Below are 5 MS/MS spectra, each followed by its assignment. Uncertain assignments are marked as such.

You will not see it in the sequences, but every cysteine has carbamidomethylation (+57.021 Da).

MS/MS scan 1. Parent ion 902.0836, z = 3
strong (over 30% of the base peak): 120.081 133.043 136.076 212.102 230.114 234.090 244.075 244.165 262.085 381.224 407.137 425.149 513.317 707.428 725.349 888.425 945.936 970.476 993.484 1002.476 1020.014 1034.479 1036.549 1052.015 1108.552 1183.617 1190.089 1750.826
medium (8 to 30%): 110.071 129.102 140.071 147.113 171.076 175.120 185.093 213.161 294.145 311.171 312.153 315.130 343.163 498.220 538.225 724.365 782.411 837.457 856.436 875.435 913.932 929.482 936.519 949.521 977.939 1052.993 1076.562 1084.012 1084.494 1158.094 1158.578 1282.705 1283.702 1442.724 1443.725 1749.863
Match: CTYLVLDEADRM[Oxidation]LDM[Oxidation]GFEPQIR
Match confidence: 0.90
Not ruled out: none close
Formula: C115H182N30O39S3; Mass error: -2.0 ppm; Order taken from the database: C1-T2, D7-D14, M15-E18, P19-I21
Fragment annotation: imm. F at 120.081, a1 at 133.043, imm. Y at 136.076, y1 at 175.120, a2 at 234.090, b2-H2O at 244.075, b2 at 262.085, b3-H2O at 407.137, b3 at 425.149, y4 at 513.317, y8-CH4SO at 929.482, y16-CH4SO(2+) at 945.936, y16(2+) at 977.939, y8 at 993.484, y17-CH4SO(2+) at 1002.476, y17(2+) at 1034.479, y18-CH4SO(2+) at 1052.015, y18(2+) at 1084.012

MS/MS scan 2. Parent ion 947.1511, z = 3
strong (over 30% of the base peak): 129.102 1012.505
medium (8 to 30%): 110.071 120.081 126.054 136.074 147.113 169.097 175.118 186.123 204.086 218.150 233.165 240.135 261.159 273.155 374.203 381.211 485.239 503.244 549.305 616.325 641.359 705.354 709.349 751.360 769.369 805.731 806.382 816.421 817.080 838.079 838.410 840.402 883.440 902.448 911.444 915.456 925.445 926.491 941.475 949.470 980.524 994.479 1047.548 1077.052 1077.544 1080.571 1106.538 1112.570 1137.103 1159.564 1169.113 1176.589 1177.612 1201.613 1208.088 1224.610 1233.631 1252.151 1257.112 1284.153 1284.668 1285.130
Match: SGKTELAEPIAIRPTSETVM[Oxidation]YPAYAK
Match confidence: 0.90
Not ruled out: none close
Formula: C126H203N31O41S; Mass error: -5.6 ppm; Order taken from the database: S1-K3, P9-Y21, P22-A23
Fragment annotation: y1-H2O at 129.102, imm. Y at 136.074, y1 at 147.113, y2 at 218.150, b3 at 273.155, b4 at 374.203, y3 at 381.211, b5-H2O at 485.239, b5 at 503.244, y5 at 549.305, b6 at 616.325, y14-H2O(2+) at 806.382, b8 at 816.421, p-NH3(3+) at 941.475, y19(2+) at 1077.052, y19(2+) 13C at 1077.544, b11-NH3 at 1080.571, y20(2+) at 1112.570, y21(2+) at 1169.113, y22-H2O(2+) at 1224.610, y22(2+) at 1233.631, y23-CH4SO(2+) at 1252.151, y23(2+) at 1284.153

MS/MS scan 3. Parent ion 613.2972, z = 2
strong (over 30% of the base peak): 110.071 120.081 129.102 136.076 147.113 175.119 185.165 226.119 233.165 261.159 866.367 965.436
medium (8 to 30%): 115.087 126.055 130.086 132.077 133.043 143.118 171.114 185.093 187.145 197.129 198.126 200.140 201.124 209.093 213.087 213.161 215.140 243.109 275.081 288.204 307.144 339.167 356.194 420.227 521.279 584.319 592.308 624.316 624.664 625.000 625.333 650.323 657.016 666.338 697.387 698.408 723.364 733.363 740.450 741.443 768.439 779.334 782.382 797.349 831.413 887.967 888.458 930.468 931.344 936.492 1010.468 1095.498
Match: LFVSGACDASAK
Match confidence: 0.85
Not ruled out: none close
Formula: C52H84N14O18S; Mass error: -0.8 ppm; Order taken from the database: L1-F2, G5-A11
Fragment annotation: imm. F at 120.081, y1-H2O at 129.102, y1-NH3 at 130.086, imm. C(cam) at 133.043, y1 at 147.113, y2-H2O at 200.140, y2-NH3 at 201.124, a2 at 233.165, b2 at 261.159, y8 at 779.334, y9 at 866.367, y10 at 965.436

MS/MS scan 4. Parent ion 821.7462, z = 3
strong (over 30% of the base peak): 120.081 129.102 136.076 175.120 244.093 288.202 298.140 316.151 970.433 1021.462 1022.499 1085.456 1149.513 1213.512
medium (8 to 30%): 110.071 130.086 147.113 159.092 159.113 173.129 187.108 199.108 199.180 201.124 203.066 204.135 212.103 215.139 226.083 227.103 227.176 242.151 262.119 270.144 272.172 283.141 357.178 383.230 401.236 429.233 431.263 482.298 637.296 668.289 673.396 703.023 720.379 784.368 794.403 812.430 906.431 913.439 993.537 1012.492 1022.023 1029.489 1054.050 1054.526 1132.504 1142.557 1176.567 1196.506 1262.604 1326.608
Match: no peptide assigned

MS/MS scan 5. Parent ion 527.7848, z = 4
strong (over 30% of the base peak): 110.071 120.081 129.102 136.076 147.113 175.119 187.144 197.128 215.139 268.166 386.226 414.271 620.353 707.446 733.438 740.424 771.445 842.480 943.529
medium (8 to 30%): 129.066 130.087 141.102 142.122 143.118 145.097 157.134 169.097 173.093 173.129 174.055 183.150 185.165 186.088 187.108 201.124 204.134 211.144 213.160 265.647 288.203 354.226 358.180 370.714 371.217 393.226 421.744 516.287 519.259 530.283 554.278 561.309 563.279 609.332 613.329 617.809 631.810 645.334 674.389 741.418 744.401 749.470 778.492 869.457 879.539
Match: RPIM[Oxidation]SNHTATHILNFALR
Match confidence: 0.80
Not ruled out: none close
Fragment annotation: imm. H at 110.071, imm. F at 120.081, y1 at 175.119, y2 at 288.203, b6(2+) at 358.180, b10-H2O(2+) at 554.278, b10(2+) at 563.279, y5 at 620.353, b11(2+) at 631.810, b17(3+) at 645.334, y6 at 733.438

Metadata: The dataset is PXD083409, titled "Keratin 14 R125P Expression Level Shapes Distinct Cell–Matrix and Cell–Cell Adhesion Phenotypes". Biological source: Homo sapiens. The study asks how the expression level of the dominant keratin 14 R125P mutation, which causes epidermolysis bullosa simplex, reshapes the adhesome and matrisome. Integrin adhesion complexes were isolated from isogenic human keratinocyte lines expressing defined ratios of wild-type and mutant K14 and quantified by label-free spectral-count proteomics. Recorded for this sample: material: integrin adhesion complexes from keratinocytes; time: 72 h culture; extract: DTBP-crosslinked integrin adhesion complex isolation, in-gel trypsin digestion. Protease used: trypsin. Note that the instrument was Q Exactive HF.